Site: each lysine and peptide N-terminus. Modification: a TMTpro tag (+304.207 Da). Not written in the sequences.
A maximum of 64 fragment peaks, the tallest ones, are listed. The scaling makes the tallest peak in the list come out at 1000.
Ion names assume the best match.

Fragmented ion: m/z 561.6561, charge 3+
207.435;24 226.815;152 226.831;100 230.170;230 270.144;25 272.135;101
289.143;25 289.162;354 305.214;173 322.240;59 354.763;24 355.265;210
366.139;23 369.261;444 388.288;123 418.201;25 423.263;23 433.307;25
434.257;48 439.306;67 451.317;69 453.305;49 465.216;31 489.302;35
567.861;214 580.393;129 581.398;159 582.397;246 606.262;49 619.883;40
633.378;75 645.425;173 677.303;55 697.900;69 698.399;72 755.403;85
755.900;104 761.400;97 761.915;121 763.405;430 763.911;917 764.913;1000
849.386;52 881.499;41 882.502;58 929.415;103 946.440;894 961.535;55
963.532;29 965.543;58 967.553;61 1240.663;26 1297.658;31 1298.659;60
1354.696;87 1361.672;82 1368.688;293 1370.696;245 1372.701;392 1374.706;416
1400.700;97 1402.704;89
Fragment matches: 289.162: y2 +NR | 418.201: y3 +E | 606.262: y5 +GM | 677.303: y6 +A | 849.386: y8 +AT | 946.440: y9 +P | 369.261: b1^2 +K | 453.305: b3^2 +PA | 567.861: b6^2 +TAG | 633.378: b7^2 +M | 697.900: b8^2 +E | 272.135: y2-NH3 | 929.415: y9-NH3 | 270.144: int PAT | 305.214: whole tag | 698.399: b8^2 M+1
ID: KPATAGMENR
How sure: 99%
Alternatives: none
Modifications: only the fixed ones
Calculated monoisotopic mass: 1681.9431 Da
Matched intensity: 29%
Cleavages seen: 8 of 9
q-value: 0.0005

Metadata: Enzyme used for proteolysis: trypsin. Spectrometer: Orbitrap Fusion Lumos.